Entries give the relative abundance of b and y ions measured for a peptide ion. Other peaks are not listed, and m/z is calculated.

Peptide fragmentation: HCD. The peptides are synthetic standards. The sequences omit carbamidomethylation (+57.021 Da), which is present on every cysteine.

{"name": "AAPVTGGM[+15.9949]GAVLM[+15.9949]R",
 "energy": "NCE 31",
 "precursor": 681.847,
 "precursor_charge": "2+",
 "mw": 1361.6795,
 "mz_array": [143.081,175.119,240.134,322.154,339.203,433.715,435.238,440.250,462.225,512.749,534.307,554.293,562.284,605.344,610.810,646.328,662.365,758.350,809.401,866.422,923.444,928.456,1024.491,1123.560,1220.613],
 "intensity_array": [14,29,39,8,18,4,15,6,5,19,13,3,4,3,100,11,26,1,4,9,34,1,66,9,5],
 "ann": ["b2","y1","b3","y2","b4","y8^2","y3","b5","y9^2","y10^2","y4","b7","y11^2","y5","y12^2","y13^2","y6","b9","y7","y8","y9","b11","y10","y11","y12"]}

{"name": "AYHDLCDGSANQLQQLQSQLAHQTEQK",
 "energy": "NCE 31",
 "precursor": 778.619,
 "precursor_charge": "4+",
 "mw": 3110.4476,
 "mz_array": [147.113,235.108,275.171,385.693,404.214,421.212,433.221,438.171,466.682,477.754,487.194,505.262,510.198,541.783,545.717,556.288,585.299,600.278,602.738,633.320,636.669,649.328,666.767,698.363,705.870,723.309,746.380,760.308,769.900,787.339,833.929,841.416,851.368,875.335,890.471,932.357,954.500,1011.522,1019.389,1047.040,1082.559,1090.426,1090.556,1119.067,1169.591,1204.469,1297.650,1332.527,1370.651,1410.734,1445.611,1538.792,1666.851],
 "intensity_array": [37,4,54,8,17,9,5,10,7,6,60,34,44,2,4,23,63,58,37,91,2,42,35,9,62,16,9,29,100,9,74,65,5,43,87,43,55,41,35,10,24,47,6,6,66,26,8,23,1,10,5,9,1],
 "ann": ["y1","b2","y2","y6^2","y3","y7^2","y11^3","b7^2","b8^2","y8^2","b4","y4","b9^2","y9^2","b10^2","y14^3","y10^2","b5","b11^2","y5","y16^3","y11^2","b12^2","y18^3","y12^2","b13^2","y20^3","b6","y13^2","b14^2","y14^2","y7","b15^2","b7","y15^2","b8","y8","y17^2","b9","y18^2","y9","b10","y19^2","y20^2","y10","b11","y11","b12","y24^2","y12","b13","y13","y14"]}

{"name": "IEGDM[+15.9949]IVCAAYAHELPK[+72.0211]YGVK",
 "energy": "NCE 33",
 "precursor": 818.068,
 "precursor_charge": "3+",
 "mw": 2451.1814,
 "mz_array": [147.113,243.134,300.155,303.203,415.182,466.266,675.302,763.435,876.519,1005.562,1142.620,1213.658,1310.576],
 "intensity_array": [100,58,23,17,17,17,11,55,17,19,18,12,24],
 "ann": ["y1","b2","b3","y3","b4","y4","b6","y6","y7","y8","y9","y10","b12"]}

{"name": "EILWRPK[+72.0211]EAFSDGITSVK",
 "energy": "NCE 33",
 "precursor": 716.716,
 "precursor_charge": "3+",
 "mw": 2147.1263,
 "mz_array": [147.113,243.134,333.213,434.261,604.366,719.393,803.925,806.425,896.965,953.494,953.507,1001.518,1024.531,1153.573],
 "intensity_array": [100,34,19,24,26,20,19,35,31,72,72,19,15,17],
 "ann": ["y1","b2","y3","y4","y6","y7","y14^2","y8","y15^2","y9","y16^2","b17^2","y10","y11"]}